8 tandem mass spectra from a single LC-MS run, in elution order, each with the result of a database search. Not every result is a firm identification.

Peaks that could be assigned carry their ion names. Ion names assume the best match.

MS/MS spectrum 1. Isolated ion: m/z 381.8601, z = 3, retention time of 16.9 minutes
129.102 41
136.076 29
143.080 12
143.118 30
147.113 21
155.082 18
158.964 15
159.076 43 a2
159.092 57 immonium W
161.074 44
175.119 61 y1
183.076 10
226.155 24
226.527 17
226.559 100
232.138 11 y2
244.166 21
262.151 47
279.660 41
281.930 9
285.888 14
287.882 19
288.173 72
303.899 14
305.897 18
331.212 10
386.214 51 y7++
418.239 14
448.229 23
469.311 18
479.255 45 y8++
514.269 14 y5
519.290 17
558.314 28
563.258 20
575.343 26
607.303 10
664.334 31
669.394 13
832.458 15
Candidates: {"DAWTRPQGGR": "90%"}
Modified residues: none; Calculated mass: 1142.5581 Da; Precursor mass error: +0.3 ppm; Bond coverage: 5 of 9; Source protein: coproporphyrinogen oxidase (FOMPIDRAFT_1025739, S8FAB7); Location: 33-42

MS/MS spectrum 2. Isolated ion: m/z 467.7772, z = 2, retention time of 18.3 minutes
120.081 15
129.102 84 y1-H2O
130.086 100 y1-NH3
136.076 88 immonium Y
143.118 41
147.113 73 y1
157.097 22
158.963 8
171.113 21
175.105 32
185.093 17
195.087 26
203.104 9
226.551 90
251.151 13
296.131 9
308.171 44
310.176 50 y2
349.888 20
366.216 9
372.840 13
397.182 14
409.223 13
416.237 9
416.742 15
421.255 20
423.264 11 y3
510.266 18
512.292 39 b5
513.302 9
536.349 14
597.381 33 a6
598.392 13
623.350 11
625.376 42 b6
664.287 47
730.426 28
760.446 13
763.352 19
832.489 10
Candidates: {"RALGNIYK": "45%"}

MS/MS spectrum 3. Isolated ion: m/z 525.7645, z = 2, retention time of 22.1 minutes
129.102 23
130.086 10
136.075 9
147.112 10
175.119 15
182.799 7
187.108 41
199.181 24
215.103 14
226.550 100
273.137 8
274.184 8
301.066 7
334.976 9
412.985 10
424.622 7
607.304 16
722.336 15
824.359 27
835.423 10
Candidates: no reliable match

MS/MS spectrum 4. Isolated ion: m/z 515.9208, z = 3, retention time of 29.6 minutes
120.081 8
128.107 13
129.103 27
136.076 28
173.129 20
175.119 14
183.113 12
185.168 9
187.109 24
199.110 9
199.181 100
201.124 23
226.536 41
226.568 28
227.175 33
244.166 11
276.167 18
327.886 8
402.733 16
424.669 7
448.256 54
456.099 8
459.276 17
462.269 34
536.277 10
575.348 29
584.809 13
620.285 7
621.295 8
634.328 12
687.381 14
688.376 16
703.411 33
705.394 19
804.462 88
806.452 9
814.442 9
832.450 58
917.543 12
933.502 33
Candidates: no reliable match

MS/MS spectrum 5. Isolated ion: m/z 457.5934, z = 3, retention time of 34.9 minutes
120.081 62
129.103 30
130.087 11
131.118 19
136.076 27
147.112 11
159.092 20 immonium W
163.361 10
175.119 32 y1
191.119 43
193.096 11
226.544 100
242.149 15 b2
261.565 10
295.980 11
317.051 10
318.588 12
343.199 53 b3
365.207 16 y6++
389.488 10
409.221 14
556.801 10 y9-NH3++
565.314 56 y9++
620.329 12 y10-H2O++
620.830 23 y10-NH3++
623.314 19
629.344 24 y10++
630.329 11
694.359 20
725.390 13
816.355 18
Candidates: {"IQTLWVANNRR": "90%"}
Modified residues: none; Calculated mass: 1369.7579 Da; Precursor mass error: +0.4 ppm; Bond coverage: 5 of 10

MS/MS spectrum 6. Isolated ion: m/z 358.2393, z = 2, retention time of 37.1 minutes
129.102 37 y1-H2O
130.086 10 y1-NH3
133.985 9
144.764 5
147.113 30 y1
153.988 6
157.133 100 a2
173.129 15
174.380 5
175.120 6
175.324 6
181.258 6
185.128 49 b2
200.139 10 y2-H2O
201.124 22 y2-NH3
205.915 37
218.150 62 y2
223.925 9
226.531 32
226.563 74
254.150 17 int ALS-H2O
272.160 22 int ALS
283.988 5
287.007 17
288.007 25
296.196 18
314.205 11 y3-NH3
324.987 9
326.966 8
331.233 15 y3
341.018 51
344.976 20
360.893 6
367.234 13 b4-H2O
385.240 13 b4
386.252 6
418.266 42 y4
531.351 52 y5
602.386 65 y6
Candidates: {"LALSIAK": "95%"}
Modified residues: none; Calculated mass: 714.4640 Da; Precursor mass error: +0.1 ppm; Bond coverage: 6 of 6

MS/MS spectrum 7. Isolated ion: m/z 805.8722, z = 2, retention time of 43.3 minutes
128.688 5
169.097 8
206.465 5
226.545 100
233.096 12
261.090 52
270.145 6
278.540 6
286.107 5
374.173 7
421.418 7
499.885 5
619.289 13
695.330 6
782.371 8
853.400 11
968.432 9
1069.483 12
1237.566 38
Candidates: no confident match

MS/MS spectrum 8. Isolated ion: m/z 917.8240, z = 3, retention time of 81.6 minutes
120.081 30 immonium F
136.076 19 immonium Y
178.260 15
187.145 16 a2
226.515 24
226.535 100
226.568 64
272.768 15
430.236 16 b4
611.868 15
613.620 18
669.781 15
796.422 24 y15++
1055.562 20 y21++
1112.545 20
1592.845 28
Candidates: {"TLTNVLFGGIGSPAAQSDYKIEGAITK": "60%"}

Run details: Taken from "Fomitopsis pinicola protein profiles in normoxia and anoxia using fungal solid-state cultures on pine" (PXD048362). Sample source (organism): Fomitopsis pinicola. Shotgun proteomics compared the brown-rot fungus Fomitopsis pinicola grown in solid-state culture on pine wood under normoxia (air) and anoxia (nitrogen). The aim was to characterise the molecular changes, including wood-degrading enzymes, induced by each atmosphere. Proteins run briefly into SDS-PAGE, excised as a single band, trypsin digested; peptides analysed by LC-MS/MS on an Orbitrap (Q-Exactive HF / Exploris 480). Digestion: trypsin. Data acquired on Orbitrap Exploris 480.